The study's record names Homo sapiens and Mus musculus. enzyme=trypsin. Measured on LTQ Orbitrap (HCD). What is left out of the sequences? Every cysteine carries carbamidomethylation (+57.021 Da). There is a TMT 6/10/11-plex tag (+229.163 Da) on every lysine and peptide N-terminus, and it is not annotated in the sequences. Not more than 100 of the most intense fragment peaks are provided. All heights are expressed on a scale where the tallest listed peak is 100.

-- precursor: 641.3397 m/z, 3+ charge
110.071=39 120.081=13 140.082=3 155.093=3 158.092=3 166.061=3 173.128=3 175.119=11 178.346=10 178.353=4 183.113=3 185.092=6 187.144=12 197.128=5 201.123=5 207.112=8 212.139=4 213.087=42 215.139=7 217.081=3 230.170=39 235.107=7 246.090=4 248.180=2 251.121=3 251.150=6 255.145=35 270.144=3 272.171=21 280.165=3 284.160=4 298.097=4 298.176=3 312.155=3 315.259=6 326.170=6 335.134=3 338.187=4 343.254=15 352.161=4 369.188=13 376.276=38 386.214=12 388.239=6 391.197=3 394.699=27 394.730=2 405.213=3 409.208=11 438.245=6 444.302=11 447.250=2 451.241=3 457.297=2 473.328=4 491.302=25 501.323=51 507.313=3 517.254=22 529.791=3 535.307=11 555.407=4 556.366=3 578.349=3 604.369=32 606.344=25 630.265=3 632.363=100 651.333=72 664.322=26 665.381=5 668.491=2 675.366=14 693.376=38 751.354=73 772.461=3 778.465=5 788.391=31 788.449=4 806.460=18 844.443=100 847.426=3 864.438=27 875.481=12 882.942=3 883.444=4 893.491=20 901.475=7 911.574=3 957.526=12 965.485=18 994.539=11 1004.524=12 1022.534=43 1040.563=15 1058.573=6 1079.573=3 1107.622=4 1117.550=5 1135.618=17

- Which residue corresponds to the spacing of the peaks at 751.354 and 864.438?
  The two peaks differ by 113.084; this matches leucine or isoleucine (L/I), residue mass 113.084.

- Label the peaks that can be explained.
  y1 +R 175.12 | y2 +P 272.17 | y3 +N 386.21 | y4 +M 517.25 | y5 +F 664.32 | y6 +S 751.35 | y7 +L 864.44 | y8 +T 965.49 | b1 +L 343.25 | b2 +T 444.30 | b3 +G 501.32 | b4 +M 632.36 | b6 +PD 844.44 | b7 +L 957.53 | b8 +T 1058.57 | y1-NH3 158.09 | y2-NH3 255.15 | y3-NH3 369.19 | b8-H2O 1040.56 | a1 315.26 | a3 473.33 | a4 604.37 | int. LS-CO 173.13 | int. LS-H2O 183.11 | int. PD-CO 185.09 | int. LT-CO 187.14 | int. LT-H2O 197.13 | int. LS 201.12 | int. SF-CO 207.11 | int. PD 213.09 | int. LT 215.14 | int. SF 235.11 | int. MN 246.09 | int. PDL 326.17 | immonium F 120.08 | cleaved tag 230.17

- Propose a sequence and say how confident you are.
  {"LTGMPDLTLSFMNPR": 0.99}
Likely also present: GTFASLSELHCDK, charge 3, m/z 641.67; its peaks: y1 376.28 | b2 388.24 | y2 491.30 | b3 535.31 | b4 606.34 | y3 651.33 | b5 693.38 | y4 788.39 | b6 806.46 | b7 893.49 | y5 901.48 | b8 1022.53 | y7 1117.55 | b9 1135.62